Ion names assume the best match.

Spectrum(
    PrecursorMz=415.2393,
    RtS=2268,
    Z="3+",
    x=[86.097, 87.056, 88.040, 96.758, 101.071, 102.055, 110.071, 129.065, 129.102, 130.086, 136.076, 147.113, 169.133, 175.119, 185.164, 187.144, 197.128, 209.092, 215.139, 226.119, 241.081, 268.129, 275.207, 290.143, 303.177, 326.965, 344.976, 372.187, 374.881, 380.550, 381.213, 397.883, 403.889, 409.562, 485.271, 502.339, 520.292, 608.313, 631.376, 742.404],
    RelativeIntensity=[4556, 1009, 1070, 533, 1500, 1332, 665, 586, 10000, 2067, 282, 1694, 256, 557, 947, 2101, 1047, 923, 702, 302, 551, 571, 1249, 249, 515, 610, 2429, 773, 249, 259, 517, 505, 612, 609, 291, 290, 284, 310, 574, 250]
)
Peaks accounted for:
y1 +K 147.11
y2 +K 275.21
y4 +NI 502.34
y5 +E 631.38
b3 +NKE 372.19
b4 +L 485.27
y1-18 129.10
y1-17 130.09
y6-17 742.40
b2-17 226.12
a1 87.06
p-17^3 409.56
Imm-L/I 86.10
Imm-Q 101.07
Imm-E 102.06
Likeliest peptide: NKELQENIKK [99%]
PTMs: none; Elemental formula: C53H94N16O18; Monoisotopic mass: 1242.6932 Da; Share of listed intensity explained: 60%; Cleavages seen: 6 of 9; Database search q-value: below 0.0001; Observed mass: 1242.696 Da; Order not shown by the fragments: N1-E3, N7-I8

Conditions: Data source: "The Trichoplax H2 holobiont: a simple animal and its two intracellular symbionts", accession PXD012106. The sample is from Trichoplax sp. H2. Recorded for this sample: material: whole animals. Peptides were produced with trypsin as the protease. Fragment spectra were generated by HCD and measured on Q Exactive.